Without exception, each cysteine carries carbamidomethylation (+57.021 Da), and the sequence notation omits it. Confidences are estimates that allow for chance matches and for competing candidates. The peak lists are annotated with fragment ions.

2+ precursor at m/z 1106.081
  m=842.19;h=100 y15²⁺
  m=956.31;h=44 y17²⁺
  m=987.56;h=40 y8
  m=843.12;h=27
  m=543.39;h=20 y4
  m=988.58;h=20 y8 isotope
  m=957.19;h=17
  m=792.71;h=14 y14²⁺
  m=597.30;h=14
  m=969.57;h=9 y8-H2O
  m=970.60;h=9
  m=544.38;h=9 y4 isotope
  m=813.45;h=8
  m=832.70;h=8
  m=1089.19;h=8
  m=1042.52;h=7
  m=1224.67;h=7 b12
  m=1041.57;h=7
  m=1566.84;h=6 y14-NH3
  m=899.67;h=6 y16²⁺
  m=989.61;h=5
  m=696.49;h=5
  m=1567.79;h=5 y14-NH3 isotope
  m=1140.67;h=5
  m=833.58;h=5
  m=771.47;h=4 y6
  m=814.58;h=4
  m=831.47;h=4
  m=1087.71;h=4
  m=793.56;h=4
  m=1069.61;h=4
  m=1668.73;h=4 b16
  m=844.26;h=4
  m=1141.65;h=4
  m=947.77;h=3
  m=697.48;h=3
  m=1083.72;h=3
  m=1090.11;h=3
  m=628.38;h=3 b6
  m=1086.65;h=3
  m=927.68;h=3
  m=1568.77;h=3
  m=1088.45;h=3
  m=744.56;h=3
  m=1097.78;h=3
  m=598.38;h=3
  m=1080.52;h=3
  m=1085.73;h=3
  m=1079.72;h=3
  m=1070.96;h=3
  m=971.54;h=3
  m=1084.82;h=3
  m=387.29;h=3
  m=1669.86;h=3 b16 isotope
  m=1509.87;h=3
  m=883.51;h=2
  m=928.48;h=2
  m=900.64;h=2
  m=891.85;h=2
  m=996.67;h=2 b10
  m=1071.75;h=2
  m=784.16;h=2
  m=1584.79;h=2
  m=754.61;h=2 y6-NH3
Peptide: ANDIDVPSALIDSEIDVLRR, probability 0.99
Calculated monoisotopic mass: 2210.1543 Da | Explained intensity: 57% | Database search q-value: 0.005 | Precursor neutral mass: 2210.147 Da | Order taken from the database: A1-D3, P7-L10, I11-D12, S13-E14, I15-D16, V17-R20

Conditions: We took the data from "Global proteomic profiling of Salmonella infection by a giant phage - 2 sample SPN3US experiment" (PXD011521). The sample was digested using trypsin. Instrument used: LTQ Orbitrap Velos. Fragment m/z values are accurate only to about 0.5.